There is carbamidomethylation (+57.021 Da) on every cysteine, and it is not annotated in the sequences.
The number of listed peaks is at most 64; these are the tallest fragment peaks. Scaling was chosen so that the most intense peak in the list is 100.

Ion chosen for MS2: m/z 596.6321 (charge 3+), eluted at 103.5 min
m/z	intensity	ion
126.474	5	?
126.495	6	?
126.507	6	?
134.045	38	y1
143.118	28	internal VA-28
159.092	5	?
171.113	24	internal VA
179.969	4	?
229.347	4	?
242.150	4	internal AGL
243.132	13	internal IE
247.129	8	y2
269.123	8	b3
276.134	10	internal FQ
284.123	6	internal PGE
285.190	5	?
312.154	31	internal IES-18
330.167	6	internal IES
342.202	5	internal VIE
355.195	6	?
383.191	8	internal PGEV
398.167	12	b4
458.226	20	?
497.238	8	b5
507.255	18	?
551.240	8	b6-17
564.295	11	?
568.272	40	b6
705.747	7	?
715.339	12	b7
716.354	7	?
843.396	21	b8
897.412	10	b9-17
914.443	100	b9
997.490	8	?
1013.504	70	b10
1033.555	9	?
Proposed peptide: NPGEVAFQAVIESAAGLD 0.99
Calculated mass: 1786.8737 Da
Error: +0.4 ppm
Backbone bonds with an ion: 10 of 17
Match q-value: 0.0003
Source protein: Hsp90 chaperone protein kinase-targeting subunit (SMACR_01906, A0A8S8ZTC9)
Position in protein: 84-101
Observed mass: 1786.874 Da
Specificity: one end was not made by the enzyme
Order not fixed by the main ion series: N1-G3, I11-G16

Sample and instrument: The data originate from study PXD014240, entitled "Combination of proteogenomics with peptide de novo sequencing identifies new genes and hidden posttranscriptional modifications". Biological source: Sordaria macrospora. Recorded for this sample: strain: R19027 (wild type); genotype: wild type; genome: PRJNA391581; material: mycelium; time: 7 days; medium: BMM liquid medium; method: trypsin digestion, pH 8. The digesting enzyme was trypsin.